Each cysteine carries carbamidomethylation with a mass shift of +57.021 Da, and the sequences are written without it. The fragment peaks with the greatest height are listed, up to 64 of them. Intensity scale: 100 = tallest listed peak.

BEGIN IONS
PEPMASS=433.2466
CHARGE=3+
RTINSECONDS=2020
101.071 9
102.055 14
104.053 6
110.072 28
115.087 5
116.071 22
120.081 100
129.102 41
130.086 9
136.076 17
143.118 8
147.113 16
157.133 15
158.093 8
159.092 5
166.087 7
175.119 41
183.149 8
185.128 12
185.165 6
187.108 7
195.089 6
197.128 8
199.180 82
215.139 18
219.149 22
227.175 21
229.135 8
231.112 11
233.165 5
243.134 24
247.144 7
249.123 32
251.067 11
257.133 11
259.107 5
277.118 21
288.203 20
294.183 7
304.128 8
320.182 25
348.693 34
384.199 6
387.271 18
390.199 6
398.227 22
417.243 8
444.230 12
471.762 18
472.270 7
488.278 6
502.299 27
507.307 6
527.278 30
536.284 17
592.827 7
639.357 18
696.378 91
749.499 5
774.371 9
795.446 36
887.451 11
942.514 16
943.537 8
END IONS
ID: LLEFVGHDVLR
Estimated probability: 99%
Other possibilities: none
Molecular formula: C60H96N16O16 | Calculated mass: 1296.7190 Da | Mass error: -0.8 ppm | Share of listed intensity explained: 70% | Bond coverage: 10 of 10 | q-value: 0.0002 | Observed mass: 1296.718 Da | Stretches of unproven order: none
Peaks accounted for: y1 = 175.12; y2 = 288.20; y3 = 387.27; y4 = 502.30; y5 = 639.36; y5^2 = 320.18; y6 = 696.38; y6^2 = 348.69; y7 = 795.45; y7^2 = 398.23; y8 = 942.51; y8^2 = 471.76; y9^2 = 536.28; y10^2 = 592.83; b2 = 227.18; y1-17 = 158.09; y9-18^2 = 527.28; a2 = 199.18; int GH = 195.09; int LE-28 = 215.14; int FV-28 = 219.15; int LE = 243.13; int FV = 247.14; int EF-28 = 249.12; int EF-18 = 259.11; int EF = 277.12; int LEF = 390.20; imm. E = 102.06; imm. H = 110.07; imm. F = 120.08

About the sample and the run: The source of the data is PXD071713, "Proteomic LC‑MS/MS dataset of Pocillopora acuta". Sample species: Pocillopora acuta. Conditions of this sample: material: whole larvae (pool of 10); time: stage 4 settler. The sample was digested using trypsin. The measurements used Q Exactive HF as the mass spectrometer and HCD for fragmentation.